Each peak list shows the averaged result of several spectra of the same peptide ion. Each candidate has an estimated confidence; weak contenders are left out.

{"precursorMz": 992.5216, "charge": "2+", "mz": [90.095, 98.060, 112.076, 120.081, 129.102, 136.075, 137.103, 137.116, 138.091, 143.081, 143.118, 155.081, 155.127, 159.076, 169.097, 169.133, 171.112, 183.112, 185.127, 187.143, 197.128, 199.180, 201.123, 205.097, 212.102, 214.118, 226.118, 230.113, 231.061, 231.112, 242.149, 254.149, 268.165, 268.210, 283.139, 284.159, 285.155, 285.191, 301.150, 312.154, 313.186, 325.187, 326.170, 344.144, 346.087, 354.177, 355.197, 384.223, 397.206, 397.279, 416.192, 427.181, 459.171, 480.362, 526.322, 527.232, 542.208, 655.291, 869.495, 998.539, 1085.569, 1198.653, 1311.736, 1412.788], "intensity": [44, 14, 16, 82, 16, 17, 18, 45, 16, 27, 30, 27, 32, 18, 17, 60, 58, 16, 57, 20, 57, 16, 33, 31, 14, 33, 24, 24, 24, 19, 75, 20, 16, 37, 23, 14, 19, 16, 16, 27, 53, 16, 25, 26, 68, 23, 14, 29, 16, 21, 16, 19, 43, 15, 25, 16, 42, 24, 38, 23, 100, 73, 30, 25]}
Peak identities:
185.127: y1+ +R[+10.0083]
397.279: y3+ +VL
526.322: y4+ +E
869.495: y7+ +TLE
998.539: y8+ +E
1085.569: y9+ +S
1198.653: y10+ +L
1311.736: y11+ +L
1412.788: y12+ +T
344.144: b3+ +IDD
459.171: b4+ +D
655.291: b6-H2O+
201.123: a2+
346.087: int DDD
Peptide call: IDDDLTLLSETLEEVLR[+10.0083]
P(correct): 99%
Modifications: a heavy SILAC label on R17
Chemical formula: C79[13C]6H144N16[15N]4O33
Monoisotopic mass: 1983.0287 Da
Cleavages seen: 11 of 16
Protein: Protein ElaB (elaB, P0AEH5)
Position in protein: 10-26
Order not fixed by the main ion series: I1-D3, T11-E13, V15-L16

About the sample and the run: The material is from Escherichia coli. Note that fragmentation was by HCD.